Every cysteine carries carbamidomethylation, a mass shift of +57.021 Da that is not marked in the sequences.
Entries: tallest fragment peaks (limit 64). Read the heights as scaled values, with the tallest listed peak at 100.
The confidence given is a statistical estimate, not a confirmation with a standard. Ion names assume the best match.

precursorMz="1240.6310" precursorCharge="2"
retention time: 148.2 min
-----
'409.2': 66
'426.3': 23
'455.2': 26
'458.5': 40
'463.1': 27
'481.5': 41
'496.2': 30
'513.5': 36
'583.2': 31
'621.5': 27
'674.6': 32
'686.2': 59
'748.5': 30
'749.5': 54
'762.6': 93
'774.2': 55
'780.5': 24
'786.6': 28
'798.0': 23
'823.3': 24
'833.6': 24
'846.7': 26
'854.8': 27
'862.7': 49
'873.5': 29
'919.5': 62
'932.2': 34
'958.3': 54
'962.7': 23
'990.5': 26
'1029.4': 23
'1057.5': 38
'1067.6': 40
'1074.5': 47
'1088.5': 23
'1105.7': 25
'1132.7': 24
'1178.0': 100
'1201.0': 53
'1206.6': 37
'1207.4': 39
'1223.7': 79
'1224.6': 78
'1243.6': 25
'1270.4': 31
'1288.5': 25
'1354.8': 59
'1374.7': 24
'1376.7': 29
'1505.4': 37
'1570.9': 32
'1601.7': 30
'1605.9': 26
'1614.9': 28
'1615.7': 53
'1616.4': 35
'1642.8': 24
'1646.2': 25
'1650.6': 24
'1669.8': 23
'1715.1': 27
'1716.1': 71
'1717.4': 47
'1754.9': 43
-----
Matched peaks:
409.2  y3
919.5  y8
749.5  y6
862.7  y7
1376.7  y12
621.5  y5
1605.9  y14
Candidate peptides:
1) EQGINSVFTQLSEQGIQVLSM(+15.99)R | highly likely, 90%
Monoisotopic mass: 2479.2377 Da; Precursor mass error: +3.9 ppm; Explained intensity: 13%; Source protein: Uncharacterized ABC transporter ATP-binding protein YadG (yadG, P36879); Protein's organism: Escherichia coli; Precursor neutral mass: 2479.247 Da; Residues the ladder does not order: E1-F8, T9-Q10, L11-Q14, V18-L19, S20-R22

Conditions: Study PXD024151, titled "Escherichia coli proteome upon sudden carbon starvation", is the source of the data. Taxon: Escherichia coli. Experimental condition: material: cells. Proteins were subjected to digestion with trypsin. The instrument in this experiment was LTQ Orbitrap Elite; ions were fragmented by CID. Low-resolution MS/MS; allow 0.5 m/z on fragment masses.